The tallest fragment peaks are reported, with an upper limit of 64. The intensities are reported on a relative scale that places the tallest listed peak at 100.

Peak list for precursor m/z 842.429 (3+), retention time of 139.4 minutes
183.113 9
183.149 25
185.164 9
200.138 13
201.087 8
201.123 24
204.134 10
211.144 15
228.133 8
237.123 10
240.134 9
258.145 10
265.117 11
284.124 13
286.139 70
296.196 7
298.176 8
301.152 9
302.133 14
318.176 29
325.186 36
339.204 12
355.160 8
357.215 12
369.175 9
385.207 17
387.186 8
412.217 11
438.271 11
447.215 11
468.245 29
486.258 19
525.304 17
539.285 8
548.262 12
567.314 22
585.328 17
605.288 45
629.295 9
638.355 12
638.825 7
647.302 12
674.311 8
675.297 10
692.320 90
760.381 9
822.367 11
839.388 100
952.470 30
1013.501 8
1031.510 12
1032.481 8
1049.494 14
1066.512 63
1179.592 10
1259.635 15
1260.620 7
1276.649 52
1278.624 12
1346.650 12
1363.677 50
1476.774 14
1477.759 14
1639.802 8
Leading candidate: GDLVTVAETYISPINLFSGTENGK
Certainty: 0.99
Alternatives: none close
Modified residues: none | Calculated mass: 2524.2697 Da | Intensity explained: 86% | Cleavages seen: 18 of 23 | Neutral mass: 2524.265 Da | Order not shown by the fragments: G1-L3, A7-T9, G23-K24
Assignments:
183.113 9 int VT-H2O
183.149 25 int PI-CO
185.164 9 n/a
200.138 13 int IN-CO
201.087 8 int AE
201.123 24 int VT
204.134 10 y2
211.144 15 int PI
228.133 8 int IN
237.123 10 int TY-CO
240.134 9 n/a
258.145 10 a3
265.117 11 int TY
284.124 13 int AET-H2O
286.139 70 b3
296.196 7 n/a
298.176 8 int ISP
301.152 9 y3-NH3
302.133 14 int AET
318.176 29 y3
325.186 36 int PIN
339.204 12 n/a
355.160 8 n/a
357.215 12 a4
369.175 9 n/a
385.207 17 b4
387.186 8 n/a
412.217 11 int SPIN
438.271 11 int PINL
447.215 11 y4
468.245 29 b5-H2O
486.258 19 b5
525.304 17 n/a
539.285 8 n/a
548.262 12 y5
567.314 22 b6-H2O
585.328 17 b6
605.288 45 y6
629.295 9 n/a
638.355 12 b7-H2O
638.825 7 y12²⁺
647.302 12 n/a
674.311 8 y7-H2O
675.297 10 y7-NH3
692.320 90 y7
760.381 9 n/a
822.367 11 y8-NH3
839.388 100 y8
952.470 30 y9
1013.501 8 n/a
1031.510 12 b10-H2O
1032.481 8 n/a
1049.494 14 b10
1066.512 63 y10
1179.592 10 y11
1259.635 15 y12-NH3
1260.620 7 n/a
1276.649 52 y12
1278.624 12 n/a
1346.650 12 y13-NH3
1363.677 50 y13
1476.774 14 y14
1477.759 14 n/a
1639.802 8 y15

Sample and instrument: Sample from Streptococcus mutans serotype C. Sample conditions: material: cytoplasmic membrane; medium: Terleckyj defined medium; genotype: sfp deletion. The sample was digested using trypsin. Acquired on Q Exactive HF.